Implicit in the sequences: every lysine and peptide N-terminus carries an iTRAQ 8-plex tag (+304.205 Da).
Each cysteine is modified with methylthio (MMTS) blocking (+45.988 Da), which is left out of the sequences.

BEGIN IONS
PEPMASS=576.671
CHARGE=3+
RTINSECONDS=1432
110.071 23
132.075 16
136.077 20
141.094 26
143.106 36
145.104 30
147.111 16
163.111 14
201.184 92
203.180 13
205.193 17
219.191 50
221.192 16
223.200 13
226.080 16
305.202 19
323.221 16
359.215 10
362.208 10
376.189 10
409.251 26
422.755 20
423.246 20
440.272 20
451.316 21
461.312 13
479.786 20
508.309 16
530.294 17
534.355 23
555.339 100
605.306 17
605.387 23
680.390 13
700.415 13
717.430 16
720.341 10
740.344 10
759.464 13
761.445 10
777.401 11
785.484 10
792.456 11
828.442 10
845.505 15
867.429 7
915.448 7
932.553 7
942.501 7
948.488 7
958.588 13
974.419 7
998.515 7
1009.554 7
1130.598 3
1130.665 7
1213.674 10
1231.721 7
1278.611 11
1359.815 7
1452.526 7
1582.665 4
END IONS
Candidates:
1. RQQQLTAM(+15.99)K (confidence 90%)
PTMs: oxidation on M8
Calculated monoisotopic mass: 1726.9973 Da
Matched intensity: 28%
Bonds covered: 6 of 8
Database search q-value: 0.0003
Observed mass: 1726.991 Da
Order not fixed by the main ion series: T6-A7
Identified fragments:
451.316 y1 +K
461.312 b1 +R
717.430 b3 +QQ
359.215 b3^2+
845.505 b4 +Q
423.246 b4^2+
958.588 b5 +L
479.786 b5^2+
1130.665 b7 +TA
534.355 y2-CH4SO
605.387 y3-CH4SO
700.415 b3-NH3
555.339 prec-CH4SO^3+

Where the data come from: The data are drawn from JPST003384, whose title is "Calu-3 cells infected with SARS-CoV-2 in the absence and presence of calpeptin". The material is from Homo sapiens. Conditions of this sample: strain: Calu-3; material: cells. Digested with trypsin. Acquisition was done on TripleTOF 5600.